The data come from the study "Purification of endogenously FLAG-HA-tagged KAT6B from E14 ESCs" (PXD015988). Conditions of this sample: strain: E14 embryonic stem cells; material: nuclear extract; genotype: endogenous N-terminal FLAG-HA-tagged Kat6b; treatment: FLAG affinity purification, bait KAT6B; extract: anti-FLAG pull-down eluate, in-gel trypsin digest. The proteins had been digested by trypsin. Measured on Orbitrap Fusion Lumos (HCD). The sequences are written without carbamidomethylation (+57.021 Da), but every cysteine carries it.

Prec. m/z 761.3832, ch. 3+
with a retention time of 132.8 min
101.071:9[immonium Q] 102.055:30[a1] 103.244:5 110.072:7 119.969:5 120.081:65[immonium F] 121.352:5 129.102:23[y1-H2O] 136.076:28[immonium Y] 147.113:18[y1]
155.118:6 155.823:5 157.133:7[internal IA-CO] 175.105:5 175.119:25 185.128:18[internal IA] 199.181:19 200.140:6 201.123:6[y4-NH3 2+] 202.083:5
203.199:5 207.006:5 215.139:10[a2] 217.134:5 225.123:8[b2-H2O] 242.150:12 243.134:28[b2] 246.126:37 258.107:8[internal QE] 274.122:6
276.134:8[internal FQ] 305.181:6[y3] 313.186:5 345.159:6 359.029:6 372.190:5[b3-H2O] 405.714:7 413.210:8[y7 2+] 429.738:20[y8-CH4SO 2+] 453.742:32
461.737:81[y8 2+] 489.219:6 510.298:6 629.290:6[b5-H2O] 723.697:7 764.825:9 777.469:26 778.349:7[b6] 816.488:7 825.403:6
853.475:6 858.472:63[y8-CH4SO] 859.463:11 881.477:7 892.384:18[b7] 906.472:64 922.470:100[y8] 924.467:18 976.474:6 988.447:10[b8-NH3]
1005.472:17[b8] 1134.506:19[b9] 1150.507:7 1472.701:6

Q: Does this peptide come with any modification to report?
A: Yes. Present: oxidation on M15.

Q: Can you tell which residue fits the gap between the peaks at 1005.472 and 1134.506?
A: The peaks are 129.034 apart, matching glutamate (E) with residue mass 129.043.

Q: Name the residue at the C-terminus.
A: Lysine, written K.

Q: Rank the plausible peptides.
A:
* ELFQEMNIELIPPYM[+15.9949]IASK [secure, 99%]

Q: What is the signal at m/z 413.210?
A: The peak at m/z 413.210 is the ion y7 2+, which here means the last 7 residues (PYMIASK), charge 2+.

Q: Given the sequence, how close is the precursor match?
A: The computed m/z is 761.3864; the error is therefore -4.2 ppm.